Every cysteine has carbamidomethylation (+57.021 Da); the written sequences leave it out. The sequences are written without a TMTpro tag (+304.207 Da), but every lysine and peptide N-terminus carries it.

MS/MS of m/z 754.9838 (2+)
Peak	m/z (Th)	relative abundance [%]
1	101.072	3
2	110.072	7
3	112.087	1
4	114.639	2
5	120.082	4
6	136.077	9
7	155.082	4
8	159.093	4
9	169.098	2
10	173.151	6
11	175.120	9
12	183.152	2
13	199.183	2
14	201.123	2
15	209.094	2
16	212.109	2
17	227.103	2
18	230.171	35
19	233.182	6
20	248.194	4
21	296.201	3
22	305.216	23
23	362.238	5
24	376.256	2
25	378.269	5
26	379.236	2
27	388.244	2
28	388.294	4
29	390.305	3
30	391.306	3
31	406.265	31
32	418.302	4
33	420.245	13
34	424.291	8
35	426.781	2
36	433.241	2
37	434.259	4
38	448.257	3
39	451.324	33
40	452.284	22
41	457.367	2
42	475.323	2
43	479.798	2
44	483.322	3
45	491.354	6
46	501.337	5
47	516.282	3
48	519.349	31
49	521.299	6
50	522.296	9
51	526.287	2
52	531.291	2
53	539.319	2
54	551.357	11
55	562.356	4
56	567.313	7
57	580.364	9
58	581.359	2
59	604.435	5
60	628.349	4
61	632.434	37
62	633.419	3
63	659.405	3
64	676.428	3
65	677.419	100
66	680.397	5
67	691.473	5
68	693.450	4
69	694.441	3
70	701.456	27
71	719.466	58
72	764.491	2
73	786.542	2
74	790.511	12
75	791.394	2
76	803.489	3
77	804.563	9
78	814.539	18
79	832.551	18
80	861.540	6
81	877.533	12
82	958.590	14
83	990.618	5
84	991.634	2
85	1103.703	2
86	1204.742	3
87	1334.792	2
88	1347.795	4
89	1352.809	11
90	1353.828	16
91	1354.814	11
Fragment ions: 201.123 (internal LS), 209.094 (internal PE-H2O), 227.103 (internal PE), 305.216 (cleaved tag), 378.269 (a1+), 406.265 (b1+), 451.324 (y1+), 491.354 (a2+), 501.337 (b2-H2O+), 519.349 (b2+), 562.356 (y2-H2O+), 580.364 (y2+), 604.435 (a3+), 632.434 (b3+), 659.405 (y3-H2O+), 677.419 (y3+), 691.473 (a4+), 701.456 (b4-H2O+), 719.466 (b4+), 790.511 (y4+), 814.539 (b5-H2O+), 832.551 (b5+), 877.533 (y5+), 990.618 (y6+), 1103.703 (y7+)
Putative IDs:
* TLLSLPEK 0.99
Mods: only the fixed ones
Formula: C57[13C]14H123N11[15N]4O19
Precursor error: +4.0 ppm
Bonds covered: 7 of 7
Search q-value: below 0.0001
From protein: Cell cycle and apoptosis regulator protein 2 (Ccar2, Q8VDP4)
Species: Mus musculus
Observed mass: 1507.953 Da
Residues whose order the peaks leave open: none
Further peaks fit a co-eluting peptide: FVPPALEK, 2+, precursor 754.97. Ions: 551.357 (b2+), 693.450 (y3+), 764.491 (y4+), 861.540 (y5+), 958.590 (y6+)

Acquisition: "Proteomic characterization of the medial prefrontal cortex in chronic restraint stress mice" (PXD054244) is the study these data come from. The sample was prepared from Mus musculus. Sample details: material: medial prefrontal cortex. Digestion protease: trypsin. The experiment used Orbitrap Fusion Lumos as its mass spectrometer.